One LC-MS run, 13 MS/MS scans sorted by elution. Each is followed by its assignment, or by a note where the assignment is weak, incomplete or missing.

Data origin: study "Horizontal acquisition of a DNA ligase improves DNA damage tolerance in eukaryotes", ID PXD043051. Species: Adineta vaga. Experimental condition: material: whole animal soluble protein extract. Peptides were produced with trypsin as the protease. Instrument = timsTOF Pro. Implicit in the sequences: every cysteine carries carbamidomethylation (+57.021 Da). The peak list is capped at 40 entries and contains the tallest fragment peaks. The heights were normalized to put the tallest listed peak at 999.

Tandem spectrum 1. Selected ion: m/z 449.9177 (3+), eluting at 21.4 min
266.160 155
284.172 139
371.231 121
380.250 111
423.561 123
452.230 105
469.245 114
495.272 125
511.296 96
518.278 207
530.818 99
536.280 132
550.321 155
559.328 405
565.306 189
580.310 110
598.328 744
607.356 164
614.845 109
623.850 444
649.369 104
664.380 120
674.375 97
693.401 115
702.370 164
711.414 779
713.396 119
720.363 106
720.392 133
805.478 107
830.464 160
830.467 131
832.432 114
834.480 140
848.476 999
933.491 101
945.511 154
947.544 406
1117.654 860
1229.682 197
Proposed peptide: TEGLVHISNIHK
Posterior probability: 0.99
Matched intensity: 64%
Bond coverage: 9 of 11
Stretches of unproven order: N9-I10, H11-K12
Labelled peaks: 266.160 = y2-18; 284.172 = y2; 511.296 = y4; 530.818 = y9^2; 550.321 = y10-18^2; 559.328 = y10^2; 598.328 = y5; 614.845 = y11-18^2; 623.850 = y11^2; 674.375 = p^2; 693.401 = y6-18; 711.414 = y6; 830.464 = y7-18; 848.476 = y7; 947.544 = y8; 1117.654 = y10

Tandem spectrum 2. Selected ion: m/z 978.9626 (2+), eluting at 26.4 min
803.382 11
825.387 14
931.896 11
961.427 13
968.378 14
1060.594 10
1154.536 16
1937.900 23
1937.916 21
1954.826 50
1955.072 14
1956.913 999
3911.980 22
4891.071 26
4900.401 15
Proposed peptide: TKTETNQSIEFTGETDR
Posterior probability: 0.60
Labelled peaks: 803.382 = b7; 825.387 = y7; 1154.536 = y10; 1956.913 = p

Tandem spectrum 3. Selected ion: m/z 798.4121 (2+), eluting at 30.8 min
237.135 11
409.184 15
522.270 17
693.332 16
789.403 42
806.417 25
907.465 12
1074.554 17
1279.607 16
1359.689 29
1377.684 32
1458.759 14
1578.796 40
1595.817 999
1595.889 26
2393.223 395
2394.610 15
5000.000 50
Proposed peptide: HVGDLGNITGGSGNVAK
Posterior probability: 0.90
Matched intensity: 69%
Bond coverage: 8 of 16
Stretches of unproven order: G3-D4, G6-N7, G10-N14, V15-K17
Labelled peaks: 237.135 = b2; 409.184 = b4; 522.270 = b5; 693.332 = b7; 789.403 = p-18^2; 806.417 = b8; 907.465 = b9; 1074.554 = y12; 1279.607 = b14; 1359.689 = y15; 1458.759 = y16; 1595.817 = p

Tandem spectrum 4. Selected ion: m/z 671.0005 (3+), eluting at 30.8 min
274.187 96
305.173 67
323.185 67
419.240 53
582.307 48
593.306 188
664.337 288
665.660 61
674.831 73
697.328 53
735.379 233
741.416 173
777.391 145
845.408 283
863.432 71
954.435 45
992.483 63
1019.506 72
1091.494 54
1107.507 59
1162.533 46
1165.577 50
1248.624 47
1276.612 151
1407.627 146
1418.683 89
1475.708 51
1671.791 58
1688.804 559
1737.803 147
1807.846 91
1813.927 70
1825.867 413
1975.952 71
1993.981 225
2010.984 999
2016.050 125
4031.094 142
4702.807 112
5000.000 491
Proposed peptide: GKHPAIHYDEQAAGFDVR
Posterior probability: 0.99
Matched intensity: 67%
Bond coverage: 12 of 17
Stretches of unproven order: G1-K2, P4-I6, F15-D16, V17-R18
Labelled peaks: 274.187 = y2; 305.173 = b3-18; 323.185 = b3; 419.240 = int. HPAI; 582.307 = int. PAIHY; 593.306 = y5; 664.337 = y6; 697.328 = int. PAIHYD; 735.379 = y7; 741.416 = b7; 863.432 = y8; 992.483 = y9; 1019.506 = b9; 1107.507 = y10; 1276.612 = b11; 1407.627 = y12; 1418.683 = b13; 1475.708 = b14; 1671.791 = y15-17; 1688.804 = y15; 1737.803 = b16; 1807.846 = y16-18; 1825.867 = y16; 2010.984 = p

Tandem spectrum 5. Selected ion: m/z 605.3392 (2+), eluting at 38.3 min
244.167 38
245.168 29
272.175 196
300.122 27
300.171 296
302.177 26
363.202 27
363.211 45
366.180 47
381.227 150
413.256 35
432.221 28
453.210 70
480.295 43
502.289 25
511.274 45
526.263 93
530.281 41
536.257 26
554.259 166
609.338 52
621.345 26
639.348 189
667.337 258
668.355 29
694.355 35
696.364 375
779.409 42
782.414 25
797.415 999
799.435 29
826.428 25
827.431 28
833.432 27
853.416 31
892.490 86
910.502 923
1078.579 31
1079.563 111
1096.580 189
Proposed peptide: LWLTSEVHPK
Posterior probability: 0.99
Matched intensity: 74%
Bond coverage: 8 of 9
Stretches of unproven order: P9-K10
Labelled peaks: 244.167 = y2; 272.175 = a2; 300.171 = b2; 366.180 = int. EVH; 381.227 = y3; 413.256 = b3; 453.210 = int. SEVH; 480.295 = y4; 609.338 = y5; 696.364 = y6; 779.409 = y7-18; 797.415 = y7; 892.490 = y8-18; 910.502 = y8; 1078.579 = y9-18; 1079.563 = y9-17; 1096.580 = y9

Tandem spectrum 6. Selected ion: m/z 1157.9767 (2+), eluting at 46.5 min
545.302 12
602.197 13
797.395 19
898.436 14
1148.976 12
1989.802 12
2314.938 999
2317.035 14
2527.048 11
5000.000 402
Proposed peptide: YYCDYCDTYLTHDSPSVR
Posterior probability: 0.60
Labelled peaks: 545.302 = y5; 602.197 = b4; 797.395 = y7; 898.436 = y8; 1148.976 = p-18^2; 2314.938 = p

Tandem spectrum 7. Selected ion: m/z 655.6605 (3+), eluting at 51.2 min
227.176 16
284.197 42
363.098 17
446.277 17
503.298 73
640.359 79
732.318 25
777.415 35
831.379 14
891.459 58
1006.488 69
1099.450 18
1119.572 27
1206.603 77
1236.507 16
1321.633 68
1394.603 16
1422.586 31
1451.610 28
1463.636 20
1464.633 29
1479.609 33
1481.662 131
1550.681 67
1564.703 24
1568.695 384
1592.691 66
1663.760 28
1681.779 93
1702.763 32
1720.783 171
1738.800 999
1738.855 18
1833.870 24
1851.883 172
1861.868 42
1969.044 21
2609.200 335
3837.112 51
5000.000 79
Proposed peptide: LIGLSCDSLDNHHGWIK
Posterior probability: 0.50
Alternative assignments: LIGLSCDSIDNHHGWIK 0.50
Leucine and isoleucine cannot be told apart here.
Labelled peaks, assuming the first: 227.176 = b2; 284.197 = b3; 363.098 = int. SCD; 446.277 = y3; 503.298 = y4; 640.359 = y5; 777.415 = y6; 891.459 = y7; 1006.488 = y8; 1119.572 = y9; 1206.603 = y10; 1321.633 = y11; 1464.633 = y12-17; 1481.662 = y12; 1550.681 = y13-18; 1568.695 = y13; 1663.760 = y14-18; 1681.779 = y14; 1720.783 = y15-18; 1738.800 = y15; 1833.870 = y16-18; 1851.883 = y16

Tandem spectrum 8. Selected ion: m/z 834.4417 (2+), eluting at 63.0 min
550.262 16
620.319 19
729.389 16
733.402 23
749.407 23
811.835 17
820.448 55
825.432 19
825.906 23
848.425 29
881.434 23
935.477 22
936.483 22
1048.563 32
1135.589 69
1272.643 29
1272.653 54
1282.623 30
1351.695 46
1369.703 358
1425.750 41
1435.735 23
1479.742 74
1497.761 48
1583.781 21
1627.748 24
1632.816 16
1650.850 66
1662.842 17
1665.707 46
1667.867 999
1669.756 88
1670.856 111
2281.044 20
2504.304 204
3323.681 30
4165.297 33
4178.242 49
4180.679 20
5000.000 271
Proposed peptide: GLQPHSIDAFWLQR
Posterior probability: 0.99
Matched intensity: 61%
Bond coverage: 8 of 13
Stretches of unproven order: G1-L2, F10-R14
Labelled peaks: 550.262 = int. PHSID; 620.319 = b6; 733.402 = b7; 749.407 = y5; 820.448 = y6; 825.432 = p-18^2; 848.425 = b8; 935.477 = y7; 936.483 = y7 M+1; 1048.563 = y8; 1135.589 = y9; 1272.653 = y10; 1351.695 = y11-18; 1369.703 = y11; 1479.742 = y12-18; 1497.761 = y12; 1667.867 = p

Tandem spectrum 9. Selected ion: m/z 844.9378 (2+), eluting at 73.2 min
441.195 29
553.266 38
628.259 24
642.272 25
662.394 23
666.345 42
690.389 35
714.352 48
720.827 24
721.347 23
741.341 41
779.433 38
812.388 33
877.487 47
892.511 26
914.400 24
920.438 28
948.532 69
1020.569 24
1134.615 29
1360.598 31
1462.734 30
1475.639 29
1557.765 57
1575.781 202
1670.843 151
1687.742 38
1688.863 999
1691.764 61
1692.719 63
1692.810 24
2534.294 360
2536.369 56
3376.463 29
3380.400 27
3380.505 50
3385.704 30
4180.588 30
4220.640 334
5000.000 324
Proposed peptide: IPDDSNVANTFNLLR
Posterior probability: 0.90
Matched intensity: 42%
Bond coverage: 6 of 14
Stretches of unproven order: P2-D4, S5-N6, N9-T10, F11-R15
Labelled peaks: 441.195 = b4; 642.272 = b6; 662.394 = y5; 741.341 = b7; 812.388 = b8; 877.487 = y7; 948.532 = y8; 1557.765 = y14-18; 1575.781 = y14; 1688.863 = p

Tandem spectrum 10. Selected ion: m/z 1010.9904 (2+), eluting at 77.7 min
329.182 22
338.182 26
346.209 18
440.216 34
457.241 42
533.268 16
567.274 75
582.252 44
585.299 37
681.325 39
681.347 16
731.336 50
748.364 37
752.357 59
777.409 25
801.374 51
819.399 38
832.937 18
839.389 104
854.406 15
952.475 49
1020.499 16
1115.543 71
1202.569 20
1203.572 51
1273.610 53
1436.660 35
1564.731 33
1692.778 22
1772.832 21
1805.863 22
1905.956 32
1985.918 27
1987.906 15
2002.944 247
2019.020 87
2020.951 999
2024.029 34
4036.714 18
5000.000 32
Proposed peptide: QSLQQYASYLSAVEDYR
Posterior probability: 0.99
Matched intensity: 70%
Bond coverage: 13 of 16
Stretches of unproven order: Q1-S2, E14-D15, Y16-R17
Labelled peaks: 329.182 = b3; 338.182 = y2; 440.216 = b4-17; 457.241 = b4; 533.268 = int. LQQY; 582.252 = y4; 585.299 = b5; 681.325 = y5; 731.336 = b6-17; 748.364 = b6; 752.357 = y6; 819.399 = b7; 839.389 = y7; 952.475 = y8; 1115.543 = y9; 1202.569 = y10; 1273.610 = y11; 1436.660 = y12; 1564.731 = y13; 1692.778 = y14; 1805.863 = y15; 2020.951 = p

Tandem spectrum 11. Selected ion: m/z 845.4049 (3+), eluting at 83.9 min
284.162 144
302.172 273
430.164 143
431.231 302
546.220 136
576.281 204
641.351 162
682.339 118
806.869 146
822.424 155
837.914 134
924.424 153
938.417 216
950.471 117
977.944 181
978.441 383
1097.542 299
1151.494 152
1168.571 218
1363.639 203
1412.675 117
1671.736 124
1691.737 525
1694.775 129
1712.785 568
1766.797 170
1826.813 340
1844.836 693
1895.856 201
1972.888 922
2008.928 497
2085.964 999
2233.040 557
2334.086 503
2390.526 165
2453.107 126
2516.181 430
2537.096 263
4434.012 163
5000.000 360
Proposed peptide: SLTFLQMAKSNEAYQFVEHYK
Posterior probability: 0.90
Matched intensity: 55%
Bond coverage: 8 of 20
Stretches of unproven order: S1-L2, M7-Y14, F16-V17, E18-K21
Labelled peaks: 284.162 = b3-18; 302.172 = b3; 431.231 = b4-18; 576.281 = y4; 822.424 = y6; 950.471 = y7; 977.944 = y16-18^2; 978.441 = y16-17^2; 1694.775 = b15-18; 1712.785 = b15; 1826.813 = y15-18; 1844.836 = y15; 1972.888 = y16; 2085.964 = y17; 2233.040 = y18; 2334.086 = y19

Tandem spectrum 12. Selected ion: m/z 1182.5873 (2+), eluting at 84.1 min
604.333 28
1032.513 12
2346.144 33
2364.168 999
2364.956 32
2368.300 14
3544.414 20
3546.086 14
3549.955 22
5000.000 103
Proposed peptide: HLSDHLSELVENTLGDLEQSK
Posterior probability: 0.60
Labelled peaks: 604.333 = y5; 1032.513 = b9; 2364.168 = p

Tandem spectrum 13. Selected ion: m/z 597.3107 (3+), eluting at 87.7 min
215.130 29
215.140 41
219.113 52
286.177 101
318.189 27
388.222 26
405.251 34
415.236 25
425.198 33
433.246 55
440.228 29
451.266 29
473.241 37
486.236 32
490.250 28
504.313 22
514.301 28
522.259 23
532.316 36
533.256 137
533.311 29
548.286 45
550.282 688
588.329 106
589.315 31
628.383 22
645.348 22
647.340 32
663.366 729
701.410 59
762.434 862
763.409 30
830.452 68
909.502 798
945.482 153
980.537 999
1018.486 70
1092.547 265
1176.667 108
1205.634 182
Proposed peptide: EVAWVIFDEIHYLR
Posterior probability: 0.90
Matched intensity: 15%
Bond coverage: 8 of 13
Stretches of unproven order: E1-W4, Y12-R14
Labelled peaks: 451.266 = y3; 473.241 = y7^2; 486.236 = b4; 588.329 = y4; 701.410 = y5; 830.452 = y6; 945.482 = y7; 1092.547 = y8; 1205.634 = y9